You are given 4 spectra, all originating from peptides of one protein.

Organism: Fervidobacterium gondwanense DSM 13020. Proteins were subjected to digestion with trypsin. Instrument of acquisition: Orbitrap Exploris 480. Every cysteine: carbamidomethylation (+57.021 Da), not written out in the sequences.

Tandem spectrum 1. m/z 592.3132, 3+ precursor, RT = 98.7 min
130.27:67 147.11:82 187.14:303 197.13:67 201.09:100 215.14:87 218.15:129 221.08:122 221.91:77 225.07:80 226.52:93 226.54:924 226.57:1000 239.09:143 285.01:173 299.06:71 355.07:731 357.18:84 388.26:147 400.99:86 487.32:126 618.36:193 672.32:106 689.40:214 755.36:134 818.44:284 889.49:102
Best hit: TIEQATELAEAMVGIAK (0.99)
Peak annotations:
147.11 → y1
218.15 → y2
388.26 → y4
487.32 → y5
618.36 → y6
689.40 → y7
818.44 → y8
889.49 → y9
215.14 → b2
197.13 → b2-H2O
755.36 → b7-H2O
187.14 → a2

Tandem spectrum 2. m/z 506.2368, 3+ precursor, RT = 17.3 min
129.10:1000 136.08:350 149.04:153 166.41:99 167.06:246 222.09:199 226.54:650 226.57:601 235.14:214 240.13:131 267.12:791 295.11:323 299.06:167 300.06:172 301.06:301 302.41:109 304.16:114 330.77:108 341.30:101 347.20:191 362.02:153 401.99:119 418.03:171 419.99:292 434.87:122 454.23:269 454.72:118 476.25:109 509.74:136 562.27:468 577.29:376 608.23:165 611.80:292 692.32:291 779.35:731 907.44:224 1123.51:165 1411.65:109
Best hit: MYVSEKSDTETAR (0.99)
Peak annotations:
347.20 → y3
577.29 → y5
692.32 → y6
779.35 → y7
907.44 → y8
454.23 → y8(2+)
1123.51 → y10
562.27 → y10(2+)
611.80 → y11(2+)
295.11 → b2
509.74 → y9-H2O(2+)
267.12 → a2
136.08 → immonium Y

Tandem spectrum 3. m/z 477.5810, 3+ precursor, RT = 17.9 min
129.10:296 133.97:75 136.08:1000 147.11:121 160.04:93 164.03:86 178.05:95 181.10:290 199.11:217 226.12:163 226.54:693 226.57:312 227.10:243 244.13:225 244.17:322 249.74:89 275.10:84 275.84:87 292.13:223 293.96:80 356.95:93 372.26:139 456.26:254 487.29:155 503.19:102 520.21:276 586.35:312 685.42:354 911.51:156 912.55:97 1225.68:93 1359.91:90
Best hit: YQGGNPEVVDKPK (0.99)
Peak annotations:
147.11 → y1
244.17 → y2
372.26 → y3
487.29 → y4
586.35 → y5
685.42 → y6
456.26 → y8(2+)
292.13 → b2
520.21 → b5
129.10 → y1-H2O
275.10 → b2-NH3
503.19 → b5-NH3
199.11 → int PE-CO
227.10 → int PE
244.13 → int DK
136.08 → immonium Y

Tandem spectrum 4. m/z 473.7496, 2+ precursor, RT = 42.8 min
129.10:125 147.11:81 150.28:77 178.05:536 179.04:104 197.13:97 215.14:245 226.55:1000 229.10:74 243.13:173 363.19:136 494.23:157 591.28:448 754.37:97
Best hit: EILPMTDK (0.99)
Peak annotations:
147.11 → y1
363.19 → y3
494.23 → y4
591.28 → y5
243.13 → b2
129.10 → y1-H2O
215.14 → a2

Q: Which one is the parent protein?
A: Pyrimidine-nucleoside phosphorylase (SAMN02745226_00145, A0A1M7RU53).

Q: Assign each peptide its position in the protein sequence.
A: TIEQATELAEAMVGIAK (210-226), YQGGNPEVVDKPK (314-326), EILPMTDK (327-334), MYVSEKSDTETAR (397-409).

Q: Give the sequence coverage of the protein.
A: The coverage comes to 51 of 434 residues, or 12%.